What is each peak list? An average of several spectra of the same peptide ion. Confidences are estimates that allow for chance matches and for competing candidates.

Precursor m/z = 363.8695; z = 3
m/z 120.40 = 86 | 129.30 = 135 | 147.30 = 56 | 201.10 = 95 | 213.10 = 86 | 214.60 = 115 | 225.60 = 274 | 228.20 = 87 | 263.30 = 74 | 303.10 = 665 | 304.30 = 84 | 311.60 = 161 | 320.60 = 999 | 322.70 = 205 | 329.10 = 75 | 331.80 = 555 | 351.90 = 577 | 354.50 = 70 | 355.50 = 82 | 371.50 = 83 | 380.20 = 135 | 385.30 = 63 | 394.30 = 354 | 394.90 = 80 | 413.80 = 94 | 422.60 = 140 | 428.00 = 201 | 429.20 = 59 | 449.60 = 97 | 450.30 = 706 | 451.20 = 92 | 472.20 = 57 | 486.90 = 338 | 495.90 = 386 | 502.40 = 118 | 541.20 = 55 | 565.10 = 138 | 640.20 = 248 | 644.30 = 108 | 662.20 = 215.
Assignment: VKAEPDFGVK (0.99)
Mods: none
Formula: C50H80N12O15
Explained intensity: 68%
Backbone bonds with an ion: 6 of 9
Protein match: Thiosulfate sulfurtransferase YnjE (ynjE, P78067)
Location: 276-285
Order taken from the database: K2-E4, G8-V9
Annotated peaks:
ion	m/z
y3	303.10
y4	450.30
y4++	225.60
y5	565.10
y6	662.20
y6++	331.80
y9++	495.90
b4	428.00
b4++	214.60
b5++	263.30
b6	640.20
b6++	320.60
b7++	394.30
b9++	472.20
b6-H2O++	311.60
b7-H2O++	385.30
b8-H2O++	413.80
b2 or y2-H2O	228.20
b8++ or y8-H2O++	422.60
y4 isotope	451.20

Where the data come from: The biological source of the sample is Escherichia coli. Fragmentation was done with CID. Low-resolution MS/MS; allow 0.5 m/z on fragment masses.